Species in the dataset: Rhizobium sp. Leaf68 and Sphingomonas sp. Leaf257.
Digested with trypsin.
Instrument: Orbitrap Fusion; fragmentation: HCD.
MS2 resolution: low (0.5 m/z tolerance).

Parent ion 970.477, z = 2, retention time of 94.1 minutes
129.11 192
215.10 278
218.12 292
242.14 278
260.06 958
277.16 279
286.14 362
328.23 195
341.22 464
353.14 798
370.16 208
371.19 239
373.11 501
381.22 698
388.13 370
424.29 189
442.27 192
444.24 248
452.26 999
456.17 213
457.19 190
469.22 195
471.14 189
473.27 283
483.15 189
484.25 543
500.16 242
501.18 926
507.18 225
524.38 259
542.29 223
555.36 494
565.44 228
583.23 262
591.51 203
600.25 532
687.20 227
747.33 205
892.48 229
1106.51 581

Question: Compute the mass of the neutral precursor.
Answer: Evaluating 2 × (m/z − 1.00728) gives 1938.939 Da.

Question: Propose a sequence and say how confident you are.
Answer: GAMQLVFSPEEADALYAK (confidence 99%)

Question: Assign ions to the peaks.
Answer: y2 at 218.12, y3 at 381.22, y5 at 565.44, y10 at 1106.51, b3 at 260.06, b4 at 388.13, b5 at 501.18, b6 at 600.25, b7 at 747.33, b3-H2O at 242.14, b4-H2O at 370.16, b4-NH3 at 371.19, b5-H2O at 483.15, b5-NH3 at 484.25, b6-NH3 at 583.23, a5 at 473.27, b2 or y1-H2O at 129.11